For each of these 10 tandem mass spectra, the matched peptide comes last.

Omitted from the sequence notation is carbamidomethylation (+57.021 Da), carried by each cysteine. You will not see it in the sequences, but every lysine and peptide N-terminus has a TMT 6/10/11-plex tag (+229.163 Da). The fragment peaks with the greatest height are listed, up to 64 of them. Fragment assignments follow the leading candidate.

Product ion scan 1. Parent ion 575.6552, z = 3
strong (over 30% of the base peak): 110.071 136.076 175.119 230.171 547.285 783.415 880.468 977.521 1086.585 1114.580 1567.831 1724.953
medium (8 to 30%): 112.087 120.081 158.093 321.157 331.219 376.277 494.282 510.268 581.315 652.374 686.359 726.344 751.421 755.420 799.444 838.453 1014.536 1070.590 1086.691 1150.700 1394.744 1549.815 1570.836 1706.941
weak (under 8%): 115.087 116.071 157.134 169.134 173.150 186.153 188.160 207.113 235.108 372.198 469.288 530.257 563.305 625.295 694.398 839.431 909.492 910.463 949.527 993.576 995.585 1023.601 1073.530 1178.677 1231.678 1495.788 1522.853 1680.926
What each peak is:
| m/z | ion |
|---|---|
| 175.119 | y1 |
| 547.285 | y5 |
| 1231.678 | y12 |
| 1394.744 | y13 |
| 331.219 | b1 |
| 494.282 | b2 |
| 581.315 | b3 |
| 694.398 | b4 |
| 751.421 | b5 |
| 838.453 | b6 |
| 909.492 | b7 |
| 1178.677 | b9 |
| 158.093 | y1-NH3 |
| 530.257 | y5-NH3 |
| 686.359 | y6-NH3 |
| 799.444 | y7-NH3 |
| 1014.536 | y10-NH3 |
| 563.305 | b3-H2O |
| 1724.953 | precursor |
| 112.087 | immonium R-NH3 |
| 136.076 | immonium Y |
| 230.171 | cleaved tag |
Leading candidate: TYSLGSALRPSTSR
Assignment confidence: 99%
Also possible: n/a
Mods: only the fixed ones
Calculated monoisotopic mass: 1723.9420 Da
Share of listed intensity explained: 41%

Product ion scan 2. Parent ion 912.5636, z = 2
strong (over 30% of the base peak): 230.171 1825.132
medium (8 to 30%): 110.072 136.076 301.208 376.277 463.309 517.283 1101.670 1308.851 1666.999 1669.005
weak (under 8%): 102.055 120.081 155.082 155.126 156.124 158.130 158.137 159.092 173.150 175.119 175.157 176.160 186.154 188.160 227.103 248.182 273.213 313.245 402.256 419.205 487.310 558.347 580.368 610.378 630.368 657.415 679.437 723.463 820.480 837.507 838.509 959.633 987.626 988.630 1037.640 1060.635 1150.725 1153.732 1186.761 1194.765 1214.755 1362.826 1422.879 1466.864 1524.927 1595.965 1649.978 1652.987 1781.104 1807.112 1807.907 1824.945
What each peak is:
| m/z | ion |
|---|---|
| 376.277 | y1 |
| 463.309 | y2 |
| 610.378 | y3 |
| 723.463 | y4 |
| 837.507 | y5 |
| 1194.765 | y6 |
| 1422.879 | y8 |
| 301.208 | b1 |
| 402.256 | b2 |
| 517.283 | b3 |
| 630.368 | b4 |
| 987.626 | b5 |
| 1101.670 | b6 |
| 1214.755 | b7 |
| 820.480 | y5-NH3 |
| 273.213 | a1 |
| 959.633 | a5 |
| 1186.761 | a7 |
| 120.081 | immonium F |
| 230.171 | cleaved tag |
| 988.630 | b5+i |
Leading candidate: ATDLKNLFSK
Assignment confidence: 99%
Also possible: n/a
Mods: only the fixed ones
Calculated monoisotopic mass: 1823.1125 Da
Share of listed intensity explained: 36%

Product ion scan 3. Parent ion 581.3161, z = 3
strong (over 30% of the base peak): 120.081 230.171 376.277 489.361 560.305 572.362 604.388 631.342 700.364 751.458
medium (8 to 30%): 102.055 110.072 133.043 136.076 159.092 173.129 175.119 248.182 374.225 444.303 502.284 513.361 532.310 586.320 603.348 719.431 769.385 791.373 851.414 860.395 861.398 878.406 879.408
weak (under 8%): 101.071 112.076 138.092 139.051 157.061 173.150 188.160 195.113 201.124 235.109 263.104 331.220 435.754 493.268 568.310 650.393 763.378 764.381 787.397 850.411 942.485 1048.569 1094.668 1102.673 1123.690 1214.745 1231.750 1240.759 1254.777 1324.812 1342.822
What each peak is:
| m/z | ion |
|---|---|
| 376.277 | y1 |
| 489.361 | y2 |
| 604.388 | y3 |
| 751.458 | y4 |
| 374.225 | b2 |
| 560.305 | b3 |
| 631.342 | b4 |
| 791.373 | b5 |
| 878.406 | b6 |
| 860.395 | b6-H2O |
| 532.310 | a3 |
| 603.348 | a4 |
| 763.378 | a5 |
| 850.411 | a6 |
| 173.129 | SI-CO internal |
| 201.124 | SI internal |
| 235.109 | FD-CO internal |
| 263.104 | FD internal |
| 120.081 | immonium F |
| 133.043 | immonium C(cam) |
| 159.092 | immonium W |
| 230.171 | cleaved tag |
Leading candidate: GSWACSIFDLK
Assignment confidence: 99%
Also possible: n/a
Mods: only the fixed ones
Calculated monoisotopic mass: 1740.9275 Da
Share of listed intensity explained: 66%

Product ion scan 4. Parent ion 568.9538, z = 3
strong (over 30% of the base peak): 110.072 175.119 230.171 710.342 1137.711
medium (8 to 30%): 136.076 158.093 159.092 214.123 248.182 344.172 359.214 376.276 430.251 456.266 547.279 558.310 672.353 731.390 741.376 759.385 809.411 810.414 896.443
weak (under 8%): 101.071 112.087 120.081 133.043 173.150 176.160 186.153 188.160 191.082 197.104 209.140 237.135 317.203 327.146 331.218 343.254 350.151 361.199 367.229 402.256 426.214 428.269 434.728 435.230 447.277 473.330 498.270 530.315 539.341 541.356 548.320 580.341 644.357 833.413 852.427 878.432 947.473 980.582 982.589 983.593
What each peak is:
| m/z | ion |
|---|---|
| 175.119 | y1 |
| 361.199 | y2 |
| 547.279 | y3 |
| 710.342 | y4 |
| 809.411 | y5 |
| 359.214 | b1 |
| 430.251 | b2 |
| 558.310 | b3 |
| 672.353 | b4 |
| 759.385 | b5 |
| 896.443 | b6 |
| 158.093 | y1-NH3 |
| 344.172 | y2-NH3 |
| 741.376 | b5-H2O |
| 878.432 | b6-H2O |
| 331.218 | a1 |
| 402.256 | a2 |
| 530.315 | a3 |
| 644.357 | a4 |
| 731.390 | a5 |
| 209.140 | HV-CO internal |
| 237.135 | HV internal |
| 350.151 | YW internal |
| 101.071 | immonium Q |
| 110.072 | immonium H |
| 112.087 | immonium R-NH3 |
| 136.076 | immonium Y |
| 159.092 | immonium W |
| 230.171 | cleaved tag |
Leading candidate: EAQNSHVYWWR
Assignment confidence: 99%
Also possible: n/a
Mods: only the fixed ones
Calculated monoisotopic mass: 1703.8371 Da
Share of listed intensity explained: 66%

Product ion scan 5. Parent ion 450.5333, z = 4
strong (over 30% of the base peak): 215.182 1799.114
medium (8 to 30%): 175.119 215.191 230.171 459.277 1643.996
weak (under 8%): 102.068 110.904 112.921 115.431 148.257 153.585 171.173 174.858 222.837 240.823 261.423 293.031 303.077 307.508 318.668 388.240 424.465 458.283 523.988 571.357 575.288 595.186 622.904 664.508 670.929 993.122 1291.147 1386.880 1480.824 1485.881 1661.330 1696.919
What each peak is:
| m/z | ion |
|---|---|
| 175.119 | y1 |
| 670.929 | y7^2 |
| 388.240 | b2 |
| 459.277 | b3 |
| 1799.114 | precursor |
| 230.171 | cleaved tag |
Leading candidate: SAAPPQEKKR
Assignment confidence: 90%
Also possible: n/a
Mods: only the fixed ones
Calculated monoisotopic mass: 1798.1034 Da
Share of listed intensity explained: 45%

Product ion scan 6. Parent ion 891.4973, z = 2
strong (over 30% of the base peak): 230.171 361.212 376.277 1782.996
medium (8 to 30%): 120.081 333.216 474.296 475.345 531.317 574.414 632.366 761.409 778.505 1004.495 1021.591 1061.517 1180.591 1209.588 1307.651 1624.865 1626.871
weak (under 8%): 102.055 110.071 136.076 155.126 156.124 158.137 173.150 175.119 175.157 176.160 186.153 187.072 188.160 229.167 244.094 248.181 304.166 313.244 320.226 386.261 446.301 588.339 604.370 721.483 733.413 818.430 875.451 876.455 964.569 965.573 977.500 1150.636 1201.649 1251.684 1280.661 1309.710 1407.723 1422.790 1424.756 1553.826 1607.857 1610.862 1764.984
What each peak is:
| m/z | ion |
|---|---|
| 376.277 | y1 |
| 475.345 | y2 |
| 574.414 | y3 |
| 721.483 | y4 |
| 778.505 | y5 |
| 964.569 | y7 |
| 1021.591 | y8 |
| 1150.636 | y9 |
| 1251.684 | y10 |
| 361.212 | b1 |
| 474.296 | b2 |
| 531.317 | b3 |
| 632.366 | b4 |
| 761.409 | b5 |
| 818.430 | b6 |
| 875.451 | b7 |
| 1004.495 | b8 |
| 1061.517 | b9 |
| 1307.651 | b11 |
| 333.216 | a1 |
| 446.301 | a2 |
| 604.370 | a4 |
| 733.413 | a5 |
| 187.072 | EG internal |
| 244.094 | EGG internal |
| 304.166 | GFV internal |
| 102.055 | immonium E |
| 120.081 | immonium F |
| 230.171 | cleaved tag |
Leading candidate: MLGTEGGEGFVVK
Assignment confidence: 99%
Also possible: n/a
Mods: only the fixed ones
Calculated monoisotopic mass: 1780.9799 Da
Share of listed intensity explained: 63%

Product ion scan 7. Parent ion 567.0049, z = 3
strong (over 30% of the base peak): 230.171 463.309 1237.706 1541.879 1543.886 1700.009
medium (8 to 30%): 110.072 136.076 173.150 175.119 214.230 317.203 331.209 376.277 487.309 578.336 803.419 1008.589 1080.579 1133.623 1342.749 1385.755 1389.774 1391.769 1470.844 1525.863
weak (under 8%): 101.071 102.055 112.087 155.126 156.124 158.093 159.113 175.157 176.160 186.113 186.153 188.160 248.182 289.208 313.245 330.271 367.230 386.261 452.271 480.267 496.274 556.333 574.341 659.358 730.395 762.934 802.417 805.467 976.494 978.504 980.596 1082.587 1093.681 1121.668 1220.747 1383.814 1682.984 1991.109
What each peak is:
| m/z | ion |
|---|---|
| 376.277 | y1 |
| 463.309 | y2 |
| 578.336 | y3 |
| 805.467 | y5 |
| 317.203 | b1 |
| 480.267 | b2 |
| 1008.589 | b5 |
| 1121.668 | b6 |
| 289.208 | a1 |
| 452.271 | a2 |
| 980.596 | a5 |
| 1093.681 | a6 |
| 136.076 | immonium Y |
| 230.171 | cleaved tag |
Leading candidate: SYGKNIDSK
Assignment confidence: 90%
Also possible: n/a
Mods: only the fixed ones
Calculated monoisotopic mass: 1697.9921 Da
Share of listed intensity explained: 28%

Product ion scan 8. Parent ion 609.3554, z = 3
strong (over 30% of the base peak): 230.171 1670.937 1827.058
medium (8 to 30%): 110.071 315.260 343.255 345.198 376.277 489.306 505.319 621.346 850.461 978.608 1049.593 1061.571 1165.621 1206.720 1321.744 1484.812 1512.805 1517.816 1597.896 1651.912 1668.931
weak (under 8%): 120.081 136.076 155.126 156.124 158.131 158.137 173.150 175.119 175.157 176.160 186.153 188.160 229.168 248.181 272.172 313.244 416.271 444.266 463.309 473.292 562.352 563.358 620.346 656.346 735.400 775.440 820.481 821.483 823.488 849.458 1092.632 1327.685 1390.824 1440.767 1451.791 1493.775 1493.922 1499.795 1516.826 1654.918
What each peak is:
| m/z | ion |
|---|---|
| 376.277 | y1 |
| 505.319 | y2 |
| 620.346 | y3 |
| 489.306 | y4^2 |
| 1092.632 | y5 |
| 343.255 | b1 |
| 621.346 | b3 |
| 849.458 | b5 |
| 1206.720 | b6 |
| 1321.744 | b7 |
| 315.260 | a1 |
| 136.076 | immonium Y |
| 230.171 | cleaved tag |
Leading candidate: LYDLDKDEK
Assignment confidence: 99%
Also possible: n/a
Mods: only the fixed ones
Calculated monoisotopic mass: 1825.0442 Da
Share of listed intensity explained: 38%

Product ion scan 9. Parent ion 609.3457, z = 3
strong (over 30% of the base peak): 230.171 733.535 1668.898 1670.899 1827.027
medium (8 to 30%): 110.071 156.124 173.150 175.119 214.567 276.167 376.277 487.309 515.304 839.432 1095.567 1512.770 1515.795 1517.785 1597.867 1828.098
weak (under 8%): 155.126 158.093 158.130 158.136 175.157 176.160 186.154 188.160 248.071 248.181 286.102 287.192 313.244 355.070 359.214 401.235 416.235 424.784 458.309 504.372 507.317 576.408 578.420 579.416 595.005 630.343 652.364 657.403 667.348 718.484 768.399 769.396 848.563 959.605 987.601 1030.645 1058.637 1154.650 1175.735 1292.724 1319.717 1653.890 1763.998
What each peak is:
| m/z | ion |
|---|---|
| 376.277 | y1 |
| 507.317 | y2 |
| 667.348 | y3 |
| 768.399 | y4 |
| 839.432 | y5 |
| 287.192 | b1 |
| 401.235 | b2 |
| 630.343 | b4 |
| 987.601 | b5 |
| 1058.637 | b6 |
| 1319.717 | b8 |
| 959.605 | a5 |
| 1030.645 | a6 |
| 230.171 | cleaved tag |
Leading candidate: GNTQKATCMK
Assignment confidence: 90%
Also possible: n/a
Mods: only the fixed ones
Calculated monoisotopic mass: 1825.0159 Da
Share of listed intensity explained: 25%

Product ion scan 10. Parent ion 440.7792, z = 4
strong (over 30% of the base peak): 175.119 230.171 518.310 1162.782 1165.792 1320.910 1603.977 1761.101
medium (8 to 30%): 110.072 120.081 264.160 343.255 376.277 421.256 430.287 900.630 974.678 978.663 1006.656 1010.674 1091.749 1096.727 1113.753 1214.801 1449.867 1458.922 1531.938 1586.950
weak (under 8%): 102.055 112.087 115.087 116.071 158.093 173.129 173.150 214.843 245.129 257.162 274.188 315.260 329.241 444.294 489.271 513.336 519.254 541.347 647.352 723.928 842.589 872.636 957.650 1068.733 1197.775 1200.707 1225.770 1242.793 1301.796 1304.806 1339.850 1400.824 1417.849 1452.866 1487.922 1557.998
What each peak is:
| m/z | ion |
|---|---|
| 175.119 | y1 |
| 274.188 | y2 |
| 421.256 | y3 |
| 518.310 | y4 |
| 647.352 | y5 |
| 1417.849 | y10 |
| 343.255 | b1 |
| 430.287 | b2 |
| 900.630 | b4 |
| 957.650 | b5 |
| 1113.753 | b6 |
| 1242.793 | b7 |
| 1339.850 | b8 |
| 158.093 | y1-NH3 |
| 257.162 | y2-NH3 |
| 1200.707 | y8-NH3 |
| 1400.824 | y10-NH3 |
| 1096.727 | b6-NH3 |
| 1225.770 | b7-NH3 |
| 315.260 | a1 |
| 872.636 | a4 |
| 1214.801 | a7 |
| 102.055 | immonium E |
| 112.087 | immonium R-NH3 |
| 120.081 | immonium F |
| 230.171 | cleaved tag |
Leading candidate: LSLKGREPFVR
Assignment confidence: 99%
Also possible: n/a
Mods: only the fixed ones
Calculated monoisotopic mass: 1759.0874 Da
Share of listed intensity explained: 34%

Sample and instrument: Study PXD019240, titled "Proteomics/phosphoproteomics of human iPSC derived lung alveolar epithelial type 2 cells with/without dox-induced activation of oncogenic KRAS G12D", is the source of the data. Organism: Homo sapiens. Proteolysis was carried out with trypsin. MS/MS acquired on Q Exactive HF-X. These are deconvoluted peaks, so an ion of higher charge, the precursor included, can appear at its 1+ m/z.